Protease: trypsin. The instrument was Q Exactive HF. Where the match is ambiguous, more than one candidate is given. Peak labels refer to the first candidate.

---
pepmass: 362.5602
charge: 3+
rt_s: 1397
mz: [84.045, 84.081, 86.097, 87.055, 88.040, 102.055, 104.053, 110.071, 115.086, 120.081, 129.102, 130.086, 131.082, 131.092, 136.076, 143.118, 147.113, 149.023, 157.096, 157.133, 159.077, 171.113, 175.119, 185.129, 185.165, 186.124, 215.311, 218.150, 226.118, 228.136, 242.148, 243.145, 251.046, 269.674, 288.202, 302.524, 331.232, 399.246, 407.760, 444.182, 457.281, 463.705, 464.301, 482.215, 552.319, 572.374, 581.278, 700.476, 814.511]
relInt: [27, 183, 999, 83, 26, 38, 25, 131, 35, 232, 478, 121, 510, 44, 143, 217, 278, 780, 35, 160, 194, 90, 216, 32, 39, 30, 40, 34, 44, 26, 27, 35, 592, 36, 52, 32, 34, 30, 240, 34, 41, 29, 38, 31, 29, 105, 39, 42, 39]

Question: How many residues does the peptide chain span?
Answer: Residues: 10.

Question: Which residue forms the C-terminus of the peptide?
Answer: That is lysine (K).

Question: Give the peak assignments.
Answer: y1 +K at 147.113; y2 +A at 218.150; y3 +I at 331.232; y5 +LQ at 572.374; y6 +K at 700.476; y7 +N at 814.511; y7++ at 407.760; y8++ +I at 464.301; b2 +SA at 159.077; y1-H2O at 129.102; y1-NH3 at 130.086; y7-NH3++ at 399.246; a2 at 131.082; imm Q-NH3 at 84.045; imm K-NH3 at 84.081; imm L/I at 86.097; imm N at 87.055

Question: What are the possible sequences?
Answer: {"SAINKLQIAK": "very strong, 99%"}

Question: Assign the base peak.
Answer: m/z 86.097 is identified as imm L/I, representing the immonium ion of leucine or isoleucine.

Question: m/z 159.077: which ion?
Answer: The signal at m/z 159.077 corresponds to b2, namely the first 2 residues (SA), charge 1+.

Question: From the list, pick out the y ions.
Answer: y1, y2, y3, y5, y6, y7 and y8.

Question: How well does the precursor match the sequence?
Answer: Error in ppm: -1.5 (calculated m/z 362.5608).